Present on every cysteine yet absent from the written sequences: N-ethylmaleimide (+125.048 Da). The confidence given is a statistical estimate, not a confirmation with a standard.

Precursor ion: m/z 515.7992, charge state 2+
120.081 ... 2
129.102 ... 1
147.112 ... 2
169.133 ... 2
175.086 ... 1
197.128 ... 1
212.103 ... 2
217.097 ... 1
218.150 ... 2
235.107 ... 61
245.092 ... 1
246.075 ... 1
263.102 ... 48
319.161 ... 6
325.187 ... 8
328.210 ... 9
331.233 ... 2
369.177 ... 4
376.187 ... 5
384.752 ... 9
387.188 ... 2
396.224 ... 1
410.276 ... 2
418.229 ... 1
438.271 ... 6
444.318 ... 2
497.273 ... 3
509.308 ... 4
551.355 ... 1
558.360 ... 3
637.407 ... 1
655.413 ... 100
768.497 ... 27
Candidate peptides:
- DFLPNLIAK (confidence 0.99)
Elemental formula: C49H79N11O13
Calculated mass: 1029.5859 Da
Precursor error: -2.0 ppm
Intensity explained: 91%
Cleavages seen: 7 of 8
Observed mass: 1029.584 Da
Residues the ladder does not order: D1-F2
Annotated peaks:
ion	m/z
y_6	655.413
a_2	235.107
b_2	263.102
y_7	768.497
y_6++	328.210
y_7++	384.752
int. LPN	325.187
int. LPNL	438.271
b_3	376.187
int. PNLIA	509.308
y_5	558.360
Imm-F	120.081
y_2	218.150
y_3	331.233
int. PN	212.103
y_1	147.112
y_4	444.318
y_1-H2O	129.102
b_2-H2O	245.092

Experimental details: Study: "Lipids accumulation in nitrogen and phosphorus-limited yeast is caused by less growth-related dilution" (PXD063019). The study covers Yarrowia lipolytica and Rhodotorula toruloides. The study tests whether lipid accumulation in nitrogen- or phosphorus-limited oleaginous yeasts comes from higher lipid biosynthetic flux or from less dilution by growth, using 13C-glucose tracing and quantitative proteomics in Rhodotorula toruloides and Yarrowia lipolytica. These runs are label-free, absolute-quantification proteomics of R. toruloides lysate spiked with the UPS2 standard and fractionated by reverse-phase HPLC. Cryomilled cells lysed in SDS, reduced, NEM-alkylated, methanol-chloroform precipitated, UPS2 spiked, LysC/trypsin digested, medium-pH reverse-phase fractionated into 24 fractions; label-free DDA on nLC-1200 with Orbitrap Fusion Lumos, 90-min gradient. Experimental condition: strain: IFO0880; material: cells; method: label-free data-dependent acquisition, Orbitrap Fusion Lumos. Digestion protease: trypsin. The fragmentation method was HCD.